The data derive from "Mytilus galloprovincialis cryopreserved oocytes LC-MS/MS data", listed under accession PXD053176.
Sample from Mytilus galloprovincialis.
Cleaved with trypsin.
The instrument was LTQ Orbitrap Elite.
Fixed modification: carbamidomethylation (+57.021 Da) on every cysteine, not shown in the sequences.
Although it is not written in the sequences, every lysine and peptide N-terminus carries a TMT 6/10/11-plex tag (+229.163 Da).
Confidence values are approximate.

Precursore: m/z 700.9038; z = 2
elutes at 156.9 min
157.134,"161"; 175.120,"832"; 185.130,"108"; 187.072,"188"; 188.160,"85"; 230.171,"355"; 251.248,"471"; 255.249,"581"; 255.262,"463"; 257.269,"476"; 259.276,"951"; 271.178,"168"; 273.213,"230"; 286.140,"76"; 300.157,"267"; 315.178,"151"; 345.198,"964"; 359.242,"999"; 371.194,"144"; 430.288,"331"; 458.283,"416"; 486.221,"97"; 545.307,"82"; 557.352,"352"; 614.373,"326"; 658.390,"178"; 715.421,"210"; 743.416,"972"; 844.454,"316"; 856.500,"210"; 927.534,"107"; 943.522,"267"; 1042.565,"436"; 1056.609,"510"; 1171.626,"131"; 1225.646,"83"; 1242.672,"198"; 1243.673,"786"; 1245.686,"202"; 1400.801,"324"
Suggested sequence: DLVGELADAIR
Probability: 0.50
Alternative assignments: DIVGELADAIR [0.50]
I/L variants: identical fragment masses.
Ion assignments, assuming the first:
- 157.134: internal LA-CO
- 175.120: y1
- 185.130: internal LA
- 187.072: internal GE
- 230.171: intact tag
- 271.178: y2-NH3
- 286.140: internal VGE
- 300.157: internal GEL
- 345.198: b1
- 359.242: y3
- 371.194: internal GELA
- 430.288: a2
- 458.283: b2
- 545.307: y5
- 557.352: b3
- 614.373: b4
- 658.390: y6
- 715.421: a5
- 743.416: b5
- 844.454: y8
- 856.500: b6
- 927.534: b7
- 943.522: y9
- 1042.565: b8
- 1056.609: y10
- 1400.801: precursor